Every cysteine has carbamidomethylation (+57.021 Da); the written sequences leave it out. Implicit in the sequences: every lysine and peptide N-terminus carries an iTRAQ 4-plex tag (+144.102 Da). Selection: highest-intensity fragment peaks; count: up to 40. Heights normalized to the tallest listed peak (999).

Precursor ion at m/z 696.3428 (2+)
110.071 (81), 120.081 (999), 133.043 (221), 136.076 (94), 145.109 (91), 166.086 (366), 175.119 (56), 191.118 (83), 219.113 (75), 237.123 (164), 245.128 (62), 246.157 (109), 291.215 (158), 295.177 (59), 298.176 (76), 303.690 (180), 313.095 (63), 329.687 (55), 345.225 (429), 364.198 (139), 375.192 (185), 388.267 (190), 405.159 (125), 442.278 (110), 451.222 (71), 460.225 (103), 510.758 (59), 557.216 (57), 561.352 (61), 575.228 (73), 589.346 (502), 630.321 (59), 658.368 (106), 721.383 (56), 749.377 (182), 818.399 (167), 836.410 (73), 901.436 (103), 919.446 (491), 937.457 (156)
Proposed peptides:
1. TVPFCSTFAAF (0.99)
Mods: only the fixed ones | Molecular formula: C63[13C]3H94N13[15N]O17S | Explained intensity: 68% | Bond coverage: 9 of 10 | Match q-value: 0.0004 | Protein: Transketolase (Tkt, P40142) | Protein's organism: Mus musculus | Specificity: one end was not made by the enzyme | Residues the ladder does not order: F8-A9
Annotation: immonium F at 120.081 | immonium C(cam) at 133.043 | tag ion at 145.109 | y1 at 166.086 | y2-H2O at 219.113 | y2 at 237.123 | int PF at 245.128 | b1 at 246.157 | b2 at 345.225 | int PFC at 405.159 | b3 at 442.278 | a4 at 561.352 | b4 at 589.346 | a5 at 721.383 | b5 at 749.377 | b6-H2O at 818.399 | b6 at 836.410 | b7-H2O at 919.446 | b7 at 937.457

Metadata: In terms of species, the sample is from Mus musculus. Enzyme: trypsin. The mass spectrometer used for acquisition was Q Exactive.